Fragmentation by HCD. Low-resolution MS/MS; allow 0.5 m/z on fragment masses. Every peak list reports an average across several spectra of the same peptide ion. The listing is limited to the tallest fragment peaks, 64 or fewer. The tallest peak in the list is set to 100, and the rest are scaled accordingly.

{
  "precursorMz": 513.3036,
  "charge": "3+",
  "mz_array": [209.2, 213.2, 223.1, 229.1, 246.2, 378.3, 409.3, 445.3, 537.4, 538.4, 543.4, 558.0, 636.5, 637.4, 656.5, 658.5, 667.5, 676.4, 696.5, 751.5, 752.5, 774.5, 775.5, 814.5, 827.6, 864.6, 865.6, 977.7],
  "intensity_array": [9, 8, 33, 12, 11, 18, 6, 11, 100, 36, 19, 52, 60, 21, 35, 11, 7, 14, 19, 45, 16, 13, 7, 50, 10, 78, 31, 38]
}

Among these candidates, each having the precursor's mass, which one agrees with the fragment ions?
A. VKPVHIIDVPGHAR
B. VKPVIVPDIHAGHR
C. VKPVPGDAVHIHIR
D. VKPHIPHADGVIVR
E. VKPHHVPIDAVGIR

A - VKPVHIIDVPGHAR. Matched b and y ions stand at 7 for A, 3 for B, 4 for C, 3 for D and 2 for E.

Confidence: 99%
Fragment annotation:
246.2 → y2
537.4 → y5
636.5 → y6
751.5 → y7
864.6 → y8
977.7 → y9
558.0 → y10^2+
229.1 → y2-17
543.4 → b5-18
538.4 → y5 M+1
637.4 → y6 M+1
752.5 → y7 M+1
865.6 → y8 M+1